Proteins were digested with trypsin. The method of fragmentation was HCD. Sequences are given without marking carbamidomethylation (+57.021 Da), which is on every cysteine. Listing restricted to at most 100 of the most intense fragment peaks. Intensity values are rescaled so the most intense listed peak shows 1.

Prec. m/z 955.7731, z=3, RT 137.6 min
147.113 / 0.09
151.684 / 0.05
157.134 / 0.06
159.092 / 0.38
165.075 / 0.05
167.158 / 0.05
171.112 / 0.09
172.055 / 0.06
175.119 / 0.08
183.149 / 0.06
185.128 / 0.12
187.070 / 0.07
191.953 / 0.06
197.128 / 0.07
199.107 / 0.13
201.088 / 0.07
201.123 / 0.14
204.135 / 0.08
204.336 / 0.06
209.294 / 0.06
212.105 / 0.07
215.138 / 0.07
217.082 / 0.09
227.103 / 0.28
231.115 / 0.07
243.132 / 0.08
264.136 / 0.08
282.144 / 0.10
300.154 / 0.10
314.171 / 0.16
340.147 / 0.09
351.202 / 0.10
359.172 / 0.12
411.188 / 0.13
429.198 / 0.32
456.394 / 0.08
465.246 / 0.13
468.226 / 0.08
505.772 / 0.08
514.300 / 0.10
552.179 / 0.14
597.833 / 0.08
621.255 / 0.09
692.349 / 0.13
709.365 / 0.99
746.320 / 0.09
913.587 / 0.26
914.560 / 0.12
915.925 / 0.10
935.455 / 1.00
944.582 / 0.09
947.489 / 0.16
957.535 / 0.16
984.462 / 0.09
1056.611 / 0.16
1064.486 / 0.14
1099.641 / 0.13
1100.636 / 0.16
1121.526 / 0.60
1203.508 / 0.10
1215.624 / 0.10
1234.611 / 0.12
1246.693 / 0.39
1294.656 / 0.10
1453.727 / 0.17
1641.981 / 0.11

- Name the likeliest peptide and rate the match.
  LAEMDWSSPWPTTEIGEPEPFNFGK, high, 98%

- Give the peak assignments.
  147.113	y1 +K
204.135	y2 +G
351.202	y3 +F
465.246	y4 +N
709.365	y6 +PF
935.455	y8 +PE
468.226	y8(2+)
1064.486	y9 +E
1121.526	y10 +G
1234.611	y11 +I
185.128	b2 +LA
314.171	b3 +E
746.320	b6 +MDW
1203.508	b10
692.349	y6-17
411.188	y7-17(2+)
915.925	y16-18(2+)
157.134	a2
171.112	IG internal
187.070	GE internal
199.107	PT internal
201.088	AE internal
215.138	EI-28 internal
227.103	EP internal
243.132	EI internal
282.144	PTT-18 internal
300.154	PTT internal
359.172	PFN internal
429.198	PTTE internal
159.092	imm. W